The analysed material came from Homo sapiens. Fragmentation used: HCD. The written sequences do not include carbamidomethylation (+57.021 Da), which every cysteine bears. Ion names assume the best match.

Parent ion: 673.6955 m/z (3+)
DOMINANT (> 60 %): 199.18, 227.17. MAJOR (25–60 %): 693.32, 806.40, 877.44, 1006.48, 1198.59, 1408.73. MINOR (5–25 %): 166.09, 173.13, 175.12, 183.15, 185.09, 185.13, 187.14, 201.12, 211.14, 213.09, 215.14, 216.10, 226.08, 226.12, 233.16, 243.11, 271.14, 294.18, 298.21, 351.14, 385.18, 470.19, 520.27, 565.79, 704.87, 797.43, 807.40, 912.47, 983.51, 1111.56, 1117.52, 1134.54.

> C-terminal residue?
Phenylalanine [F].

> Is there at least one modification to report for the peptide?
No modification to report.

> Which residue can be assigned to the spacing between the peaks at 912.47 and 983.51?
The step is 71.04; alanine (A) has residue mass 71.04 and matches it.

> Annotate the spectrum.
166.09 (y(1) +F) | 797.43 (y(6)) | 912.47 (y(7) +D) | 983.51 (y(8) +A) | 1111.56 (y(9) +Q) | 1198.59 (y(10) +S) | 1408.73 (y(12) +PL) | 704.87 (y(12)++) | 227.17 (b(2) +LL) | 298.21 (b(3) +A) | 199.18 (a(2)) | 271.14 (AAQ internal) | 385.18 (AAQN internal)

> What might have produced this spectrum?
LLAAQNPLSQADRPHQLF (prob. 99%)